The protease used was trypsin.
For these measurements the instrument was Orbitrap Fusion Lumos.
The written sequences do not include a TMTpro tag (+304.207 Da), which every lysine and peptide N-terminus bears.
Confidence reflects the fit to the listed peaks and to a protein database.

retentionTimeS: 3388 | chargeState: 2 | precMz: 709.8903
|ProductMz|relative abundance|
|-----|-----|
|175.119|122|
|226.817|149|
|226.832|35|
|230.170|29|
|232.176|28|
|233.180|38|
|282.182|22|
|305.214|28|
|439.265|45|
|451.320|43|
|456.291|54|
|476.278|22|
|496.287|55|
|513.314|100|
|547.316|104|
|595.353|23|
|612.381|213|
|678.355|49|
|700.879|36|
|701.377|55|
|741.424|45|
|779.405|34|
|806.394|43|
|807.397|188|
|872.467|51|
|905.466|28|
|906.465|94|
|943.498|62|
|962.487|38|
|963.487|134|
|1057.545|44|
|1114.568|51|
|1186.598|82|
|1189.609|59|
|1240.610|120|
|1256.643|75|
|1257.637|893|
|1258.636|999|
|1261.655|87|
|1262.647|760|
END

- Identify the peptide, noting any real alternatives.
    GNAMEVGPLAR [confident, 99%]

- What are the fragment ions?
  175.119 → y1
282.182 → PLA internal
305.214 → tag ion
439.265 → y4-NH3
456.291 → y4
476.278 → b2
496.287 → y5-NH3
513.314 → y5
547.316 → b3
595.353 → y6-NH3
612.381 → y6
678.355 → b4
700.879 → p-H2O 2+
701.377 → p-NH3 2+
741.424 → y7
779.405 → a5
807.397 → b5
872.467 → y8
906.465 → b6
943.498 → y9
963.487 → b7
1057.545 → y10

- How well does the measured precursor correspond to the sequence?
  Theoretical m/z = 709.8909, thus error = -0.8 ppm.

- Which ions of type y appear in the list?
  y1, y4, y5, y6, y7, y8, y9 and y10.

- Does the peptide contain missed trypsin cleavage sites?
  No, none.

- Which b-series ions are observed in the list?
  b2, b3, b4, b5, b6 and b7.